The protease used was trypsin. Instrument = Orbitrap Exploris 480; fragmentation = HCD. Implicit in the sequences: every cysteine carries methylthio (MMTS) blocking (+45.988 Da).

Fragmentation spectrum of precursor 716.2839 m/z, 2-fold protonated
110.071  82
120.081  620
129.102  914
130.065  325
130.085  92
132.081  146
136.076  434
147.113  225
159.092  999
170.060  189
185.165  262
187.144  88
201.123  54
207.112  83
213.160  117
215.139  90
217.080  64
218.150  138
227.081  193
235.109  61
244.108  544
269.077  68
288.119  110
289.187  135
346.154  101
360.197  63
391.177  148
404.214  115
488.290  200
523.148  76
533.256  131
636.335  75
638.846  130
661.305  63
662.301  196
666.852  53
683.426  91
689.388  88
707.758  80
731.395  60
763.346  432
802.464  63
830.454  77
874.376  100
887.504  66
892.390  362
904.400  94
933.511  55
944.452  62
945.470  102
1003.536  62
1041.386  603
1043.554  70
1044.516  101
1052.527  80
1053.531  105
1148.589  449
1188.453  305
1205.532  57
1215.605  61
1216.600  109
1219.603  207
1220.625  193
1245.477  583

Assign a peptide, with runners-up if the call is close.
WGFCETEEDAAK
ID confidence: 99%
Could also be: nothing close

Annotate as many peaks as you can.
immonium F	120.081
y(1)-H2O	129.102
y(1)-NH3	130.085
y(1)	147.113
immonium W	159.092
y(2)-NH3	201.123
y(2)	218.150
b(2)	244.108
y(3)	289.187
b(3)	391.177
y(4)	404.214
y(5)	533.256
y(6)	662.301
y(7)	763.346
y(8)-H2O	874.376
y(8)	892.390
y(9)	1041.386
y(10)	1188.453
y(11)	1245.477

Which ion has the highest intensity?
Ion: immonium W. m/z: 159.092. Corresponds to the immonium ion of tryptophan.